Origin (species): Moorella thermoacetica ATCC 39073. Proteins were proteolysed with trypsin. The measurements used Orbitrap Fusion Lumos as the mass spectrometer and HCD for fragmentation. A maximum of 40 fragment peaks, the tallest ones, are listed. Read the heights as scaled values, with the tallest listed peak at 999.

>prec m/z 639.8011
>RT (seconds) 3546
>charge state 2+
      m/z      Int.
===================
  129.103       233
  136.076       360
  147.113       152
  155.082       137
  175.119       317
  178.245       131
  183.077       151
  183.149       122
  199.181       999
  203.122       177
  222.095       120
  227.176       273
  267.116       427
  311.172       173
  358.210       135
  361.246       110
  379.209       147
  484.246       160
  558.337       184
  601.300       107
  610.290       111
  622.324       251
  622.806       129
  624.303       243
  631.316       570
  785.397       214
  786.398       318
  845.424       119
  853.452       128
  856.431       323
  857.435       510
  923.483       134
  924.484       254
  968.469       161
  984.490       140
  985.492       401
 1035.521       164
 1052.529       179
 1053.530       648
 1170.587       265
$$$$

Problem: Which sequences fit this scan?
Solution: MYQAYSNVFR, 99%

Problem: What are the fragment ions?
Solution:
* 136.076 = Imm-Y
* 175.119 = y1
* 267.116 = a2
* 785.397 = y6
* 856.431 = y7
* 984.490 = y8

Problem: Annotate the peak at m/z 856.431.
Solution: m/z 856.431: y7, the last 7 residues (AYSNVFR), charge 1+.

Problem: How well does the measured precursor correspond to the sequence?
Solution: Since the calculated m/z is 639.8004, the error works out to +1.1 ppm.

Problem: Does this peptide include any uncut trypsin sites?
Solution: The peptide contains none.